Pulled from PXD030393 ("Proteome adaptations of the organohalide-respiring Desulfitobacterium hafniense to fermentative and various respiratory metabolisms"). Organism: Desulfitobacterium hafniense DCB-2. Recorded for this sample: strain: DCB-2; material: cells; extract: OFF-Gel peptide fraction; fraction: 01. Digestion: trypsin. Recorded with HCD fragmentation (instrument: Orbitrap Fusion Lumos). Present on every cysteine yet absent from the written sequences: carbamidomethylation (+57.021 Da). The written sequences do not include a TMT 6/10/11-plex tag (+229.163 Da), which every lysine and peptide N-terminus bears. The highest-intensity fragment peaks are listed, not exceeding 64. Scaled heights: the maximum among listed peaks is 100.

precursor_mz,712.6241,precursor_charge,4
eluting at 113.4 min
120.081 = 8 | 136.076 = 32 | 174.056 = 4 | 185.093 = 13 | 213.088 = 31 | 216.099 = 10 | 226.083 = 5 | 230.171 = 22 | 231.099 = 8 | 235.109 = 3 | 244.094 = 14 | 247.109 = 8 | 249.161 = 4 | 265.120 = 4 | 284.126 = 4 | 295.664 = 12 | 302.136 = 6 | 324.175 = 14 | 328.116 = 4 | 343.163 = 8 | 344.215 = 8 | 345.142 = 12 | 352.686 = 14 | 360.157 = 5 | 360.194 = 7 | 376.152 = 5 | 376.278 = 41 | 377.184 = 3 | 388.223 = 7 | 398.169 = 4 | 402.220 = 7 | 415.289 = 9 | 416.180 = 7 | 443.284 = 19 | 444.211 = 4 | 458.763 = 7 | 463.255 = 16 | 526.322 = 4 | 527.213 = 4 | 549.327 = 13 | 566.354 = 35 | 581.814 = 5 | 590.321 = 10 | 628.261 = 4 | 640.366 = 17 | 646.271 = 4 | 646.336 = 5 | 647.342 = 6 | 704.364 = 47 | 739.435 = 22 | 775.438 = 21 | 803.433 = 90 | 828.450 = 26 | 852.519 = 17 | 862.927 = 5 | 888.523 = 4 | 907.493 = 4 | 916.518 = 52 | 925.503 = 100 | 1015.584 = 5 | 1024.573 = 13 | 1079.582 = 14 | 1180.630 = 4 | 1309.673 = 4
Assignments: Imm-F at 120.081; Imm-Y at 136.076; int. PD-CO at 185.093; int. PD at 213.088; int. TN at 216.099; int. NE-H2O at 226.083; intact tag at 230.171; int. TE at 231.099; int. NE at 244.094; int. YT-H2O at 247.109; int. YT at 265.120; int. TEA-H2O at 284.126; int. TEA at 302.136; int. NEV at 343.163; b1 at 344.215; int. TNE at 345.142; int. PDF at 360.157; y1 at 376.278; a2 at 415.289; int. EATN at 416.180; b2 at 443.284; int. TNEV at 444.211; y5 2+ at 463.255; b3-CH4SO at 526.322; y2-NH3 at 549.327; y2 at 566.354; b3 at 590.321; b5-CH4SO at 640.366; b4 at 647.342; b5 at 704.364; b6-CH4SO at 739.435; a6 at 775.438; b6 at 803.433; y4 at 828.450; b7-CH4SO at 852.519; a7 at 888.523; y5-H2O at 907.493; b7 at 916.518; y5 at 925.503; b8-CH4SO at 1015.584; y6 at 1024.573; b8 at 1079.582; b9 at 1180.630; b10 at 1309.673
Putative IDs: {"NVM(ox)GGVLYTEATNEVVPDFW(kyn)K": "90%"}
Mods: oxidation on M3 and oxidation to kynurenine on W20; Molecular formula: C123[13C]8H201N27[15N]2O39S; Monoisotopic mass: 2846.4566 Da; Mass error: +3.7 ppm; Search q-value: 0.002; Residues the ladder does not order: A11-V15, D18-F19